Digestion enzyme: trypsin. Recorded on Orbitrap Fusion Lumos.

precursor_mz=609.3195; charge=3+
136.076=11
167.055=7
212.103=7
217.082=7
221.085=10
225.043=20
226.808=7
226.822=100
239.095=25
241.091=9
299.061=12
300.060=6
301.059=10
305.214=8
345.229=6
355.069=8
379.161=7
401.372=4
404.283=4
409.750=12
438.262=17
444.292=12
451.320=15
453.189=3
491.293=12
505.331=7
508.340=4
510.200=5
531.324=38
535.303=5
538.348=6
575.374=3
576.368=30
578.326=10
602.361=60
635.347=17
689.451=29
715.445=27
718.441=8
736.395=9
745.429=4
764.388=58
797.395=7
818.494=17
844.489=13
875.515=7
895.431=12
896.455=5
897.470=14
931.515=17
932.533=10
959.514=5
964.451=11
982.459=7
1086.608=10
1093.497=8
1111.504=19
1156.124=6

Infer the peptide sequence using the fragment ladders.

The precursor, m/z 609.3195 with charge state 3+, has neutral mass 1824.937 Da.

We read the y series from the C-terminus, starting from water plus a proton (19.018):
y 444.292: +425.274 = a gap, not read here
y 531.324: +87.032 = S
y 602.361: +71.037 = A
y 715.445: +113.084 = L/I
y 844.489: +129.044 = E
y 931.515: +87.026 = S
From the end of the y ladder to the whole peptide (MH+): 894.43 = a gap, not read here

b ions read from the N-terminal end; the starting point is a proton (1.007):
b1 491.293: +490.286 = W with the terminal +304.21
b2 578.326: +87.033 = S
b3 635.347: +57.021 = G
b4 764.388: +129.041 = E
b5 895.431: +131.043 = M
b6 982.459: +87.028 = S
b7 1111.504: +129.045 = E

From these steps alone: (tmtpro)-WSGEMSELAS[gap 425.274]. L = Leu or Ile.

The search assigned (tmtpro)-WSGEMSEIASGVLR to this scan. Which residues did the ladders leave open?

425.274 Da is GVLR, whose residues add up to 425.275.
The peptide's calculated mass is 1824.936 Da.

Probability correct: 0.99
Interpreted peaks: 444.292 (y4) | 531.324 (y5) | 602.361 (y6) | 715.445 (y7) | 844.489 (y8) | 931.515 (y9) | 491.293 (b1) | 578.326 (b2) | 635.347 (b3) | 764.388 (b4) | 895.431 (b5) | 982.459 (b6) | 1111.504 (b7) | 964.451 (b6-H2O) | 1093.497 (b7-H2O) | 736.395 (a4) | 305.214 (cleaved tag)